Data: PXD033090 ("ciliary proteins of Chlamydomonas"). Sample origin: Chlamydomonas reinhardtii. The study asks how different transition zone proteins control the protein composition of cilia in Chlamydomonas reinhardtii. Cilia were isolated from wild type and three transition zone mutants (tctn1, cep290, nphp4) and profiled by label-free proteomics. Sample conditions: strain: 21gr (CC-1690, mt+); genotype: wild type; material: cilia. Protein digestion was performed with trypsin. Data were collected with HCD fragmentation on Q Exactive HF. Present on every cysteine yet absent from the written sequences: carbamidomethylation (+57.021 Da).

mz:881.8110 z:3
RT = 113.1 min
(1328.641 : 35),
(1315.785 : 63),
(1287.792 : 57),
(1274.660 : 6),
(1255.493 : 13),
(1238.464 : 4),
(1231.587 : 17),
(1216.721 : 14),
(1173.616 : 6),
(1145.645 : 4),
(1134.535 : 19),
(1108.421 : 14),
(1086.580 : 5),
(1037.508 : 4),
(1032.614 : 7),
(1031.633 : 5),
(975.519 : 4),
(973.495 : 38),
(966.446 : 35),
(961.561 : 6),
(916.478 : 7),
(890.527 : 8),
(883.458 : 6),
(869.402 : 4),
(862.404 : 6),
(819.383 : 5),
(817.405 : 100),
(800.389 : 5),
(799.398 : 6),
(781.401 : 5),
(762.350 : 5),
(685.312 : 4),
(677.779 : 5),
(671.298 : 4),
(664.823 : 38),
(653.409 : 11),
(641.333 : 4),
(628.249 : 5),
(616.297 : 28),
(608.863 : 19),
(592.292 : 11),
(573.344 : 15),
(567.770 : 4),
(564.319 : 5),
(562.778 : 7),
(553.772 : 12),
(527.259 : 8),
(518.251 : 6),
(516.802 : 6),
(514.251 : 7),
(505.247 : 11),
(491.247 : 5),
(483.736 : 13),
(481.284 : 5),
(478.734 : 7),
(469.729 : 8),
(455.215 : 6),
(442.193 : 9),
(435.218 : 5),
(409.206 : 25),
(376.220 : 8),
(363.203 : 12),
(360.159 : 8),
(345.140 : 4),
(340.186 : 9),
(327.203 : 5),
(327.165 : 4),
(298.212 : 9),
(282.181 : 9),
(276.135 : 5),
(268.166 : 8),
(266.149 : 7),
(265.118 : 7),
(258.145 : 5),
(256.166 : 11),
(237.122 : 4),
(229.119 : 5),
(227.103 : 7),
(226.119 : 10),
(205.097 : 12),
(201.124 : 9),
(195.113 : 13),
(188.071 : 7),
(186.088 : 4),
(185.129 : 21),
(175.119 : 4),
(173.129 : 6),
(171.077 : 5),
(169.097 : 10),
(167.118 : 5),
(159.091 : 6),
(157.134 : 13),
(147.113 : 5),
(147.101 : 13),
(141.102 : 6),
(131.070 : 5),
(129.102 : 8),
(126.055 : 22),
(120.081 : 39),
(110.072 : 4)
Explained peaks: y1 at 205.097 | y2 at 276.135 | y7 at 685.312 | y10 at 966.446 | y12 at 1134.535 | y12++ at 567.770 | y13 at 1231.587 | y13++ at 616.297 | y14 at 1328.641 | y14++ at 664.823 | b2 at 185.129 | b3 at 256.166 | b4 at 327.203 | b7 at 653.409 | b11 at 1031.633 | b12++ at 573.344 | b13 at 1216.721 | b13++ at 608.863 | b14 at 1315.785 | b2-H2O at 167.118 | a2 at 157.134 | a14 at 1287.792 | int. GGA at 186.088 | int. PPA at 266.149 | int. AVP at 268.166 | int. PAL at 282.181 | int. PPPA at 363.203 | int. PPALNA at 564.319 | immonium H at 110.072 | immonium W at 159.091
Proposed peptide: LAAAGLRPPALNAVPPPAPPSHGGASAW (confidence 99%)
Explained intensity: 42%
Backbone bonds with an ion: 14 of 27
Protein: non-specific serine/threonine protein kinase (CHLRE_12g560350v5, A0A2K3D5H6)
Taxon: Chlamydomonas reinhardtii